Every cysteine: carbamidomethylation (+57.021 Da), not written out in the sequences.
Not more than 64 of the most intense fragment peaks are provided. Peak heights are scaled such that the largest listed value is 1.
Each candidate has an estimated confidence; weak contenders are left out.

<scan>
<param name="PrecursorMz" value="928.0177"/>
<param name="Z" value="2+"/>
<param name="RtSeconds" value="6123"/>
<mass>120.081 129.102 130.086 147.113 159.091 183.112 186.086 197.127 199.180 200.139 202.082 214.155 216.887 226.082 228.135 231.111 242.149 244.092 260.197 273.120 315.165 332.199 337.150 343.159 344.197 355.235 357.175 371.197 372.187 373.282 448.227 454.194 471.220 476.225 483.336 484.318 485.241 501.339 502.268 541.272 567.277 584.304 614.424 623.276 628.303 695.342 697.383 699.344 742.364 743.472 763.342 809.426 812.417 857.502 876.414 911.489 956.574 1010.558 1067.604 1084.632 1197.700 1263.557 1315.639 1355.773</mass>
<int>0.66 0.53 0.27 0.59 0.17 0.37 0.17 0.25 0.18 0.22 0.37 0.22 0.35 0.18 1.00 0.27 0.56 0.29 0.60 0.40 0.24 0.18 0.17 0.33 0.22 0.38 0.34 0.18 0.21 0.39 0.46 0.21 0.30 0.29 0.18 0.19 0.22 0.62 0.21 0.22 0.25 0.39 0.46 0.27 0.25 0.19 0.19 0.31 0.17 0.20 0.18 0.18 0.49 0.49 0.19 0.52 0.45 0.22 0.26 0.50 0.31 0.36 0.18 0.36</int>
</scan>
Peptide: LNSGQGTIQVNEIQIIK [99%]
Molecular formula: C80H139N23O27
Calculated monoisotopic mass: 1854.0211 Da
Intensity explained: 47%
Cleavages seen: 14 of 16
From protein: DUF4132 domain-containing protein (PMI0561, B4ESQ1)
Location: 431-447
Protein's organism: Proteus mirabilis
Residues whose order the peaks leave open: L1-N2, G6-T7
Annotated peaks: [(129.102, "y1-H2O"), (130.086, "y1-NH3"), (147.113, "y1"), (200.139, "a2"), (228.135, "b2"), (260.197, "y2"), (273.120, "internal SGQ"), (315.165, "b3"), (343.159, "internal VNE"), (355.235, "internal IQI"), (357.175, "internal NEI"), (372.187, "b4"), (373.282, "y3"), (471.220, "internal QVNE"), (484.318, "y4-NH3"), (501.339, "y4"), (614.424, "y5"), (743.472, "y6"), (857.502, "y7"), (956.574, "y8"), (1067.604, "y9-NH3"), (1084.632, "y9"), (1197.700, "y10"), (1355.773, "y12")]

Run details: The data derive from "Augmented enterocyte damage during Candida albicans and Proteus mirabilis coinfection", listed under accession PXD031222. The study covers Candida albicans and Proteus mirabilis HI4320. The study asks why coinfection of enterocytes with Candida albicans and Proteus mirabilis causes more host cell damage than either microbe alone. For proteomics, P. mirabilis was grown in plain cell culture medium (KBM) or in Candida-conditioned KBM (CCM) for 5 h. Bacterial pellets (proteome) and supernatants (secretome) were analysed to compare hemolysin HpmA abundance. Recorded for this sample: strain: HI4320; medium: KBM cell culture medium; treatment: none (unconditioned medium); time: 5 h. Proteins were cut into peptides with trypsin. The instrument used was Q Exactive HF.